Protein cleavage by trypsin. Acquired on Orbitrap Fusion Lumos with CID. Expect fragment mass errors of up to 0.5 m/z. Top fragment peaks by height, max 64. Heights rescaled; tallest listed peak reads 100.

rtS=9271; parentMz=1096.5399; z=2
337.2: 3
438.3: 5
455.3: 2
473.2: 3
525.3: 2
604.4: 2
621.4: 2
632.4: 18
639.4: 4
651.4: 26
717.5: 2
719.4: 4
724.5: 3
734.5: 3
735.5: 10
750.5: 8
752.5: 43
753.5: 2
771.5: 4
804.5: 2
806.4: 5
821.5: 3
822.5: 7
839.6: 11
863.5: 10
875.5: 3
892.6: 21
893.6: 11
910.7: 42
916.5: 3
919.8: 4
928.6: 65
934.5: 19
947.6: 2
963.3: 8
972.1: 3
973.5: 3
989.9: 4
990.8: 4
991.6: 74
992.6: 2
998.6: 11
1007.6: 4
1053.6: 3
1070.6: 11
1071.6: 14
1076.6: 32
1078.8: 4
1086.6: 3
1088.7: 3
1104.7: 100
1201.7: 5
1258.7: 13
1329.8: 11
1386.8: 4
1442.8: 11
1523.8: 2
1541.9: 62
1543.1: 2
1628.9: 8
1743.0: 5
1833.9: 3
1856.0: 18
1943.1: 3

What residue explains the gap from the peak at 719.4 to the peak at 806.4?
Here the gap is 87.0, a match for serine (S) with its residue mass of 87.0.

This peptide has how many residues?
The peptide has 19 residues.

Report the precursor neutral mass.
Taking the proton mass 1.00728 off the m/z and then multiplying by 2 gives 2191.065 Da.

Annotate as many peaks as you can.
337.2 is y3; 604.4 is a4; 632.4 is b4; 651.4 is y6; 719.4 is b5; 750.5 is y7; 806.4 is b6; 863.5 is y8; 916.5 is b7-H2O; 934.5 is b7; 991.6 is y9 or b8; 1070.6 is y10-H2O; 1071.6 is y10-NH3; 1076.6 is a9; 1086.6 is b9-H2O; 1088.7 is y10; 1104.7 is b9; 1258.7 is y12; 1329.8 is b11; 1386.8 is y13; 1442.8 is b12; 1523.8 is b13-H2O; 1541.9 is b13; 1543.1 is b13 M+1; 1628.9 is b14; 1743.0 is b15; 1833.9 is y18; 1856.0 is b16; 1943.1 is b17

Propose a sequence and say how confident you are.
* (tmt)-EGTDSSQGIPQLVSNISAC(cam) (prob. 0.99)

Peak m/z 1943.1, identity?
The ion at m/z 1943.1 is b17, corresponding to the first 17 residues (EGTDSSQGIPQLVSNIS), charge 1+.

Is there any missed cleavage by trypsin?
There are none.

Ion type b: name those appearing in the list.
b4, b5, b6, b7, b9, b11, b12, b13, b14, b15, b16 and b17.